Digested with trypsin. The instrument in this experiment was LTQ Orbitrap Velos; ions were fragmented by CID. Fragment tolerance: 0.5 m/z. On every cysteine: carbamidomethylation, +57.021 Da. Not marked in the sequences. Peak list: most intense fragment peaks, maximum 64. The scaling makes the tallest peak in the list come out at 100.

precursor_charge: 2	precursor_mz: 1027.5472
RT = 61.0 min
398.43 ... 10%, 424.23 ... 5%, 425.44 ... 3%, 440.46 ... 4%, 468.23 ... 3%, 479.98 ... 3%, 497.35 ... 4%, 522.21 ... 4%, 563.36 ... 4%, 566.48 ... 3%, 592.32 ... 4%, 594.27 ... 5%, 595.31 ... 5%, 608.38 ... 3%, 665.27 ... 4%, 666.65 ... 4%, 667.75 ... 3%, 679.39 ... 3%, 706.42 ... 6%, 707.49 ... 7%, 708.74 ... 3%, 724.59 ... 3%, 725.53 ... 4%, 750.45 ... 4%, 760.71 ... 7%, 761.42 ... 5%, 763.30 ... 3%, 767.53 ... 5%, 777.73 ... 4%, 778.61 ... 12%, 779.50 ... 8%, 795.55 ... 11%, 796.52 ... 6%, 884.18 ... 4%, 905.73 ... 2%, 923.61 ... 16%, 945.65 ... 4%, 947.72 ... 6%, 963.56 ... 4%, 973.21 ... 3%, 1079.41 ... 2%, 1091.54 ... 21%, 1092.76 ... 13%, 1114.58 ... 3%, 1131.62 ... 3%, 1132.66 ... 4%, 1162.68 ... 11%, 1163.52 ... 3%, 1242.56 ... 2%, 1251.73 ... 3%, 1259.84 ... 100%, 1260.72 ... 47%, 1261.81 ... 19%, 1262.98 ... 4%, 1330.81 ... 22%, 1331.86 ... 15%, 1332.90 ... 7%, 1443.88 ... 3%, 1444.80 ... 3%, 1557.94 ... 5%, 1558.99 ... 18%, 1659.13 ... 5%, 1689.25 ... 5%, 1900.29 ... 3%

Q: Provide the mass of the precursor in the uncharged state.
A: First m/z − 1.00728, then × 2: 2053.080 Da.

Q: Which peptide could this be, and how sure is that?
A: GPGWVNLAPAPAPTPTPASPR
Confidence: 99%

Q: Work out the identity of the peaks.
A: [(725.53, "y7"), (923.61, "y9"), (1091.54, "y11"), (1162.68, "y12"), (1259.84, "y13"), (1330.81, "y14"), (1443.88, "y15"), (1557.94, "y16"), (398.43, "b4"), (497.35, "b5"), (724.59, "b7"), (795.55, "b8"), (963.56, "b10"), (1131.62, "b12"), (594.27, "b6-17"), (706.42, "b7-18"), (778.61, "b8-17"), (945.65, "b10-18"), (1114.58, "b12-17"), (767.53, "a8"), (796.52, "b8 iso1"), (1163.52, "y12 iso1"), (1260.72, "y13 iso1"), (1331.86, "y14 iso1"), (1444.80, "y15 iso1")]

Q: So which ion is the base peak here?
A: That peak, m/z 1259.84, is y13: the last 13 residues (PAPAPTPTPASPR), charge 1+.